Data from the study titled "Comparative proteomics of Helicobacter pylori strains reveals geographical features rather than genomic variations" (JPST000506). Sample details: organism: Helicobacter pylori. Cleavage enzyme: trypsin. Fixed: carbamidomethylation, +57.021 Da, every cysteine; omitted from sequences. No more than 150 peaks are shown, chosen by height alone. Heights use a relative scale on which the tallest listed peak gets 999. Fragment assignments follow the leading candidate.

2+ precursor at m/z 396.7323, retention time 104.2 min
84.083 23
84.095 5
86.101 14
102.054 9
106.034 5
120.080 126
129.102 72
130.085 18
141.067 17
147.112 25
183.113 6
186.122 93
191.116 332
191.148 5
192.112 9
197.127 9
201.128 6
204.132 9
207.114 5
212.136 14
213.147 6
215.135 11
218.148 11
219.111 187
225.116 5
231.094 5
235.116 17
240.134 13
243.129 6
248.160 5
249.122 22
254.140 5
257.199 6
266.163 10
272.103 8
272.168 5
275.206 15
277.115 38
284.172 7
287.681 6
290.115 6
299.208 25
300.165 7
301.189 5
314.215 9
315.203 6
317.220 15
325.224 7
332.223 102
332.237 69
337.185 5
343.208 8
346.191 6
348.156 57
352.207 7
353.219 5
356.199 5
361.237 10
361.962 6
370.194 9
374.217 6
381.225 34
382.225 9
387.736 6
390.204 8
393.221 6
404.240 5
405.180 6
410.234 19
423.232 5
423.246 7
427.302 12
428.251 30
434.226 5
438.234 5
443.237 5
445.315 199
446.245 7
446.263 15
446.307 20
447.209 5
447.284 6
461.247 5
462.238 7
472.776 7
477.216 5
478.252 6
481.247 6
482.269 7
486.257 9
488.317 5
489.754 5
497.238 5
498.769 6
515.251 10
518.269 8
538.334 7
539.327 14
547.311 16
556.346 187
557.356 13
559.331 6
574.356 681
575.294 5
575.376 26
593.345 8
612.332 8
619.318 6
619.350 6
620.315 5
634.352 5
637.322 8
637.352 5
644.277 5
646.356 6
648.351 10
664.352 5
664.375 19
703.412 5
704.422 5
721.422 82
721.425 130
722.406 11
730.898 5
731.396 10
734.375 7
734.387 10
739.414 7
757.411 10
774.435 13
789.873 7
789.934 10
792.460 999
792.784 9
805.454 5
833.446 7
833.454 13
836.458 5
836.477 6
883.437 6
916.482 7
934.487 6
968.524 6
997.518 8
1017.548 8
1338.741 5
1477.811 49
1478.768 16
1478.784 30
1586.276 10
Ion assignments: 792.460 = parent, 574.356 = y(5), 191.116 = a(2), 445.315 = y(4), 219.111 = b(2), 556.346 = y(5)-H2O, 721.425 = y(6), 120.080 = F immonium, 332.223 = y(3), 186.122 = GK internal, 129.102 = y(1)-H2O, 348.156 = b(3), 277.115 = FE internal, 428.251 = EIGK internal, 147.112 = y(1), 299.208 = IGK internal, 84.083 = K-NH3 immonium, 249.122 = FE-CO internal, 130.085 = y(1)-NH3, 275.206 = y(2), 557.356 = y(5)-H2O isotope, 427.302 = y(4)-H2O, 215.135 = EI-CO internal, 102.054 = E immonium, 314.215 = y(3)-H2O, 518.269 = b(5), 390.204 = FEI internal, 352.207 = y(6)-H2O++, 257.199 = y(2)-H2O, 287.681 = y(5)++, 387.736 = parent-H2O++, 646.356 = b(6), 243.129 = EI internal, 315.203 = y(3)-NH3, 443.237 = b(4)-H2O, 461.247 = b(4), 703.412 = y(6)-H2O
Putative IDs:
* AFEIGKK: 0.99
Modified residues: none
Elemental formula: C37H61N9O10
Theoretical neutral mass: 791.4541 Da
Error: -5.2 ppm
Explained intensity: 75%
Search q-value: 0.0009